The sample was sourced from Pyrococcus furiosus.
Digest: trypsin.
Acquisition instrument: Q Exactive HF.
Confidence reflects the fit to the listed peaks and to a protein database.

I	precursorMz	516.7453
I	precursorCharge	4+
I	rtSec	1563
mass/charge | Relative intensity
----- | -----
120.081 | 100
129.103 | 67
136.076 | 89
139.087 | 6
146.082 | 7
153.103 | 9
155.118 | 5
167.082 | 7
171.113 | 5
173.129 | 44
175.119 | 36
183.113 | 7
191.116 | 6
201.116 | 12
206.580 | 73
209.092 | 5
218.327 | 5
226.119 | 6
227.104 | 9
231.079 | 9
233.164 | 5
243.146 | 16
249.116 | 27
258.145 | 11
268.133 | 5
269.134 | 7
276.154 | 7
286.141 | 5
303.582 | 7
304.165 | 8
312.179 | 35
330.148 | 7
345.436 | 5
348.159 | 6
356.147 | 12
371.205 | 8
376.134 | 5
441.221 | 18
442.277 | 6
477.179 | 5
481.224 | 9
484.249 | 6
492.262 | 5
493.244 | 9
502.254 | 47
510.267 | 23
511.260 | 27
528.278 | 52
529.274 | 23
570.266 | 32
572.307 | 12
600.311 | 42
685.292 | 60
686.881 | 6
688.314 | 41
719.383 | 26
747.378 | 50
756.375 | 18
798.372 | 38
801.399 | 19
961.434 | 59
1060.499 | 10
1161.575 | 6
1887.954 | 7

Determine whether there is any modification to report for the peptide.
Yep: oxidation on M8.

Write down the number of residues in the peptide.
Residues: 17.

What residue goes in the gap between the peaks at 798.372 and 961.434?
The distance between the peaks is 163.062, which fits the residue mass of tyrosine (Y), 163.063.

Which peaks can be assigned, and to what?
y1 +R 175.119 | y2 +H 312.179 | y3 +E 441.221 | y4 +E 570.266 | y5 +D 685.292 | y6 +L 798.372 | y7 +Y 961.434 | y7^2 481.224 | y8 +V 1060.499 | b2 +KN 243.146 | b5 +PST 528.278 | b7 +PM 756.375 | b2-NH3 226.119 | b5-H2O 510.267 | b5-NH3 511.260 | b6-H2O^2 304.165 | int PST-H2O 268.133 | int PST 286.141 | int TPM 330.148 | int M(+15.99)TV 348.159 | imm(Y) 136.076

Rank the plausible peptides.
#1 KNPSTPMM(+15.99)TVYLDEEHR [highly likely]
Another precursor seems to contribute: RVDGTAFIGEPEEK, charge 3, m/z 516.60; its peaks: y2 276.154 | b3 371.205 | y4 502.254 | b5 529.274 | b6 600.311 | y6 688.314 | b7 747.378 | y7 801.399